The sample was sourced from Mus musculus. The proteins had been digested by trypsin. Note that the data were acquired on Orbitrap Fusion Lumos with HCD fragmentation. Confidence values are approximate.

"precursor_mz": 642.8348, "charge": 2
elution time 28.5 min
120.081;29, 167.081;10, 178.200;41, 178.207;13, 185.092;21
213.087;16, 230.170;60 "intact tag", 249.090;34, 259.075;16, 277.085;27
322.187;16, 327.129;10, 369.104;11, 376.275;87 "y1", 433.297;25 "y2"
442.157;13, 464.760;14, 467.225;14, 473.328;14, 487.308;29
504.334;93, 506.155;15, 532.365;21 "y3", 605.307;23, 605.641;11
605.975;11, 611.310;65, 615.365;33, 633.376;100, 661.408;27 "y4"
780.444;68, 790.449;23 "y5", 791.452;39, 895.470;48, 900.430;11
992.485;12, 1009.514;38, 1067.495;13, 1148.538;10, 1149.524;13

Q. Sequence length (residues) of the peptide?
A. The peptide has 9 residues.

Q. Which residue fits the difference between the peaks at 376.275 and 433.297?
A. The observed gap, 57.022, agrees with the residue mass of glycine (G), 57.021.

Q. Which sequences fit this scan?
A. EDLHEEVGK[TMT6plex]
How sure: almost certain, 99%
Not ruled out: n/a

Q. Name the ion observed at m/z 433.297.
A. m/z 433.297, ion y2, the last 2 residues (GK), charge 1+.